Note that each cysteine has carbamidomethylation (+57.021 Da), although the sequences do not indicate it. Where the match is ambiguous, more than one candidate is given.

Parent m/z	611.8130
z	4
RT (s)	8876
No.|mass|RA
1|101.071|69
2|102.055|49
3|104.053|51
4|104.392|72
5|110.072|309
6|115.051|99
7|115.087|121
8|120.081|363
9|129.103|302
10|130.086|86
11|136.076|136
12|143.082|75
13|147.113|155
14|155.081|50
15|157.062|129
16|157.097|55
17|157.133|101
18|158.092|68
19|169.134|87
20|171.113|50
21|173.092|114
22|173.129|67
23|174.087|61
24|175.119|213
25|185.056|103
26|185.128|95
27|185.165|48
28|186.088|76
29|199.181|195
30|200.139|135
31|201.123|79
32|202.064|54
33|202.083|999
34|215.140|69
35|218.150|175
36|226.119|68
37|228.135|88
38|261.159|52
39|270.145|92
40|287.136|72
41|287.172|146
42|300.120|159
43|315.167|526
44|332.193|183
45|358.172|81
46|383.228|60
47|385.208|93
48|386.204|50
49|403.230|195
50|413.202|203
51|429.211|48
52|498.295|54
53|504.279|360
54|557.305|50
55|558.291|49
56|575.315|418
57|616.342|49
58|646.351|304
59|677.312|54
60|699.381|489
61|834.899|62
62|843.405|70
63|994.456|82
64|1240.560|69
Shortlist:
* SNIISFTHGFHGVSGGSLAATANAK	fairly high, 90%
Modified residues: none
Calculated monoisotopic mass: 2443.2244 Da
Precursor mass error: -0.6 ppm
Cleavages seen: 10 of 24
From protein: Diaminobutyrate--2-oxoglutarate transaminase (ectB, Q7WHI8)
Location: 129-153
Residues whose order the peaks leave open: S1-N2, I4-S17
Peak labels: 110.07 is imm H; 115.05 is internal GG; 115.09 is internal AA-CO; 120.08 is imm F; 129.10 is y1-H2O; 130.09 is y1-NH3; 143.08 is internal AA; 147.11 is y1; 155.08 is internal AT-H2O; 157.10 is internal GV; 157.13 is internal LA-CO; 158.09 is internal AN-CO; 173.09 is internal AT; 174.09 is a2; 185.06 is b2-NH3; 185.13 is internal LA; 186.09 is internal AN; 200.14 is y2-H2O; 201.12 is y2-NH3; 202.08 is b2; 218.15 is y2; 228.14 is internal NI; 287.14 is internal TAN; 287.17 is a3; 315.17 is b3; 332.19 is y3; 358.17 is internal ATAN; 386.20 is y4-NH3; 403.23 is y4; 504.28 is y5; 557.31 is y6-H2O; 558.29 is y6-NH3; 575.32 is y6; 646.35 is y7; 834.90 is b17-NH3²⁺; 843.41 is b17²⁺

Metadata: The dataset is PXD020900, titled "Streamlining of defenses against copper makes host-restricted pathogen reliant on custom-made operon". The sample was prepared from Bordetella bronchiseptica. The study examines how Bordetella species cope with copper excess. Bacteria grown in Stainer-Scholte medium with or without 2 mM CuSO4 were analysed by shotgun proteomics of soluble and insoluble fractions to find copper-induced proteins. Experimental condition: material: cells; medium: Stainer-Scholte medium. Protease: trypsin. Instrument used: Q Exactive.